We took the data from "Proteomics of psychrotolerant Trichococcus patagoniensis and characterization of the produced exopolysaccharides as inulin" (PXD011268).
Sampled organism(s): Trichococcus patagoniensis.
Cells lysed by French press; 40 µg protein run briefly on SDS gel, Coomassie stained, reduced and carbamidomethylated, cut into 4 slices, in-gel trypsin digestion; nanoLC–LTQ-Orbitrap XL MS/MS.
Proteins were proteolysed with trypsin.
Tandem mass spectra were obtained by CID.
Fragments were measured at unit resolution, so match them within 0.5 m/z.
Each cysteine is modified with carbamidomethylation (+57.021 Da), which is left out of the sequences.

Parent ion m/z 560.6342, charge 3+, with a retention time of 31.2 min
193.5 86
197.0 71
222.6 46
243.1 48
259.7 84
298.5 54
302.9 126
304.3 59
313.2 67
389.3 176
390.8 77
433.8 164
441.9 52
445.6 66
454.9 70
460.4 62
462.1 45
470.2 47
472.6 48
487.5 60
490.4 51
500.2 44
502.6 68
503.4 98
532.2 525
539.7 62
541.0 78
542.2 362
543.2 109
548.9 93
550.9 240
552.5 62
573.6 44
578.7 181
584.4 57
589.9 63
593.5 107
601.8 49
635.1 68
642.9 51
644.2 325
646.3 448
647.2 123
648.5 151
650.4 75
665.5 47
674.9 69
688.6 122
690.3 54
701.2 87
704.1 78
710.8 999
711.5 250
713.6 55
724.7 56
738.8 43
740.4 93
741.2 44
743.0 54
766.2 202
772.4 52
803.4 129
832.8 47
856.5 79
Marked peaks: y(7) 772.4, y(9)++ 532.2, y(11)++ 646.3, y(12)++ 710.8, b(3) 389.3, b(7)++ 454.9
Call: MQEIDYKGVNTILR
Confidence in the match: highly likely, 90%
Close rivals: -
Chemical formula: C73H122N20O23S; Precursor mass error: +5.7 ppm; Explained intensity: 30%; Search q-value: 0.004; Taxon: Trichococcus patagoniensis; Order taken from the database: M1-Q2, I4-D5, Y6-K7, G8-R14